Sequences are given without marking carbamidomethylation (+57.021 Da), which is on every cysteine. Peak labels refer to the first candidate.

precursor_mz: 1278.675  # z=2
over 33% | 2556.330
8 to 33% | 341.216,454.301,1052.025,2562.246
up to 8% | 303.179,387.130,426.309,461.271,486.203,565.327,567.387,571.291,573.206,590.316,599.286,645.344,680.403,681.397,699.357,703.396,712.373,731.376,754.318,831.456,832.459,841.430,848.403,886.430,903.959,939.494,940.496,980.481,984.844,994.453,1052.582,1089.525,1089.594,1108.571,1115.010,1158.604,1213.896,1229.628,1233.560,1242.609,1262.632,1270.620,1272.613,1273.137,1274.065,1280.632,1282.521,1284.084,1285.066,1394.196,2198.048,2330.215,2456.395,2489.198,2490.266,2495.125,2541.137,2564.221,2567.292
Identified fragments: 461.271: y4+ | 590.316: y5+ +E | 703.396: y6+ +L | 831.456: y7+ +Q | 1052.025: y19++ | 1108.571: y20++ +L | 341.216: b3+ +VQI | 454.301: b4+ +L | 680.403: b6+ +PE | 939.494: b8+ +CV | 1052.582: b9+ +L | 426.309: a4+ | 2556.330: parent+ | 387.130: internal-PEC | 486.203: internal-PECV | 599.286: internal-PECVL
Leading candidate: VQILPECVLPSTMSAVQLESLNK
Est. probability: 0.90
Mods: only the fixed ones
Elemental formula: C111H190N28O36S2
Calculated monoisotopic mass: 2555.3339 Da
Explained intensity: 65%
Backbone bonds with an ion: 9 of 22
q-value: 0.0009
Organism: Homo sapiens
Precursor neutral mass: 2555.335 Da

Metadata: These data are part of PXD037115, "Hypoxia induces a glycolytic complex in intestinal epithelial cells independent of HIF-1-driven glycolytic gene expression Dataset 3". In terms of species, the sample is from Homo sapiens. The study asks how hypoxia promotes glycolysis beyond HIF-1-driven transcription of glycolytic enzymes. Rate-limiting glycolytic enzymes were immunoprecipitated from Caco-2 intestinal epithelial cells kept in normoxia or hypoxia (1% O2), and their interactomes were analysed by mass spectrometry. The peptides come from proteins digested with trypsin. These spectra were measured on Q Exactive. The software merged each recognised isotope cluster into one peak at charge 1.